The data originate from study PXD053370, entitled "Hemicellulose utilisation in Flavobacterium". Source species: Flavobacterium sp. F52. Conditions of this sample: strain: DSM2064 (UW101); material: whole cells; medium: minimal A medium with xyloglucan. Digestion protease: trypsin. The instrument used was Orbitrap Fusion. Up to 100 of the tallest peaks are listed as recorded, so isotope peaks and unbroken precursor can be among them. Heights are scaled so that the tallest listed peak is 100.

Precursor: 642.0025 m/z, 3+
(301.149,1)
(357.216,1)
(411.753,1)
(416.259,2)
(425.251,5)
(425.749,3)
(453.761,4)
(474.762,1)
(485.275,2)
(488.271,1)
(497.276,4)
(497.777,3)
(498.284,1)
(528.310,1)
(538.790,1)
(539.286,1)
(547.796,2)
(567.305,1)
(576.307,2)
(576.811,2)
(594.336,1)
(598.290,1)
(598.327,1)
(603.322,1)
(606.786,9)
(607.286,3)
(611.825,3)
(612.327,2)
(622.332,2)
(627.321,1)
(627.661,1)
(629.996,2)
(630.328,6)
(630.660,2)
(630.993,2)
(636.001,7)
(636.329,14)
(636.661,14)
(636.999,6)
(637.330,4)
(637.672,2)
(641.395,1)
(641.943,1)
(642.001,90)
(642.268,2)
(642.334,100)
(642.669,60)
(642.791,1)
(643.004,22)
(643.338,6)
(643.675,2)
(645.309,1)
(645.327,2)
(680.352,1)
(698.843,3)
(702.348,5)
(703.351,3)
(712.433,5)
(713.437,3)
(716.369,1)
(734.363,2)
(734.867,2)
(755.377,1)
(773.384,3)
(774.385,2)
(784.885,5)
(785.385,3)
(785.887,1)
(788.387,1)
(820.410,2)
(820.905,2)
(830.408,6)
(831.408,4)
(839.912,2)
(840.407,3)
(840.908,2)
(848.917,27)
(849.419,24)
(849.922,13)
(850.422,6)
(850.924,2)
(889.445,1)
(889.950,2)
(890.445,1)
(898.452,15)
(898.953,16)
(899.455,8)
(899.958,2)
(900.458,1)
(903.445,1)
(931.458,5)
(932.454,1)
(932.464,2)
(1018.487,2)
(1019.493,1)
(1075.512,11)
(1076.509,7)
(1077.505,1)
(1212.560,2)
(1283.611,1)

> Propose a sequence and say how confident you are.
KVGATAIAHGSTGAGNDQIR 0.99

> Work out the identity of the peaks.
301.149 (internal GATA), 416.259 (y3+), 425.251 (b9++), 425.749 (b9++ isotope), 453.761 (b10++), 488.271 (b11-H2O++), 497.276 (b11++), 497.777 (b11++ isotope), 498.284 (b11++ 2nd isotope), 528.310 (b6+), 538.790 (b12-H2O++), 539.286 (b12-NH3++), 547.796 (b12++), 567.305 (b13-H2O++), 576.307 (b13++), 576.811 (b13++ isotope), 603.322 (b14-NH3++), 606.786 (y12++), 607.286 (y12++ isotope), 611.825 (b14++), 612.327 (b14++ isotope), 627.321 (y5-H2O+), 636.001 (prec-H2O+++), 636.329 (prec-NH3+++), 636.661 (prec-NH3+++ isotope), 636.999 (prec-NH3+++ 2nd isotope), 637.330 (prec-NH3+++ 3rd isotope), 642.001 (prec+++), 642.334 (prec+++ isotope), 642.669 (prec+++ 2nd isotope), 643.004 (prec+++ 3rd isotope), 645.327 (y5+), 698.843 (y14++), 702.348 (y6+), 703.351 (y6+ isotope), 712.433 (b8+), 713.437 (b8+ isotope), 734.363 (y15++), 734.867 (y15++ isotope), 755.377 (y7-H2O+), 773.384 (y7+), 774.385 (y7+ isotope), 784.885 (y16++), 785.385 (y16++ isotope), 785.887 (y16++ 2nd isotope), 820.410 (y17++), 820.905 (y17++ isotope), 830.408 (y8+), 831.408 (y8+ isotope), 839.912 (y18-H2O++), 840.407 (y18-NH3++), 840.908 (y18-NH3++ isotope), 848.917 (y18++), 849.419 (y18++ isotope), 849.922 (y18++ 2nd isotope), 850.422 (y18++ 3rd isotope), 889.445 (y19-H2O++), 889.950 (y19-NH3++), 890.445 (y19-NH3++ isotope), 898.452 (y19++), 898.953 (y19++ isotope), 899.455 (y19++ 2nd isotope), 899.958 (y19++ 3rd isotope), 931.458 (y9+), 932.454 (y9+ isotope), 932.464 (y9+ isotope), 1018.487 (y10+), 1019.493 (y10+ isotope), 1075.512 (y11+), 1076.509 (y11+ isotope), 1077.505 (y11+ 2nd isotope), 1212.560 (y12+), 1283.611 (y13+)

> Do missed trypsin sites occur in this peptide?
The missed-cleavage count is 1, with no cut after K1.